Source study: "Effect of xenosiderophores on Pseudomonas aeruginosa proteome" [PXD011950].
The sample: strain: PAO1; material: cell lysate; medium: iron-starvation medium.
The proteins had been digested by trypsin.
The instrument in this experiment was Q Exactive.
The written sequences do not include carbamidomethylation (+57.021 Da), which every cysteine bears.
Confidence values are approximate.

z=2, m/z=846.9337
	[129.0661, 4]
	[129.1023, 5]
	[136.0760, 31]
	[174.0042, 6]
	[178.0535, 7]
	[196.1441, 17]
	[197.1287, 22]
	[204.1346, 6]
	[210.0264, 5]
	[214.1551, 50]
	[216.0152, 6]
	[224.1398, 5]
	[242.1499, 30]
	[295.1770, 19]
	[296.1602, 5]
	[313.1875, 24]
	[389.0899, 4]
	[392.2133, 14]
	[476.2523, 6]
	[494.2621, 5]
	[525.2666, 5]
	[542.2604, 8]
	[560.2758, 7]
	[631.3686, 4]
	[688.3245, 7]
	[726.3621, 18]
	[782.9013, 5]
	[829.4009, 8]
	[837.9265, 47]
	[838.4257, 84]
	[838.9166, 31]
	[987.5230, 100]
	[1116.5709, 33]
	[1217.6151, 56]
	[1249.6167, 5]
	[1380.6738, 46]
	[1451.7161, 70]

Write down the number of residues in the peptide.
The peptide has 16 residues.

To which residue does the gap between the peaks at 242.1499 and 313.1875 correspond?
Peak-to-peak difference 71.0376; matches alanine (A), residue mass 71.0371.

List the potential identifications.
QIAYTEPAVRGDTSGK
ID confidence: 0.99

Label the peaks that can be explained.
mz,ion
204.1346,y2
392.2133,y4
987.5230,y10
494.2621,y10^2
1116.5709,y11
1217.6151,y12
1380.6738,y13
1451.7161,y14
726.3621,y14^2
782.9013,y15^2
242.1499,b2
313.1875,b3
476.2523,b4
129.1023,y1-H2O
224.1398,b2-H2O
295.1770,b3-H2O
296.1602,b3-NH3
560.2758,b5-NH3
688.3245,b6-H2O
214.1551,a2
837.9265,parent-H2O^2
838.4257,parent-NH3^2
136.0760,imm. Y

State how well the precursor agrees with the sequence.
The m/z should be 846.9312 in theory, so the error is +2.9 ppm.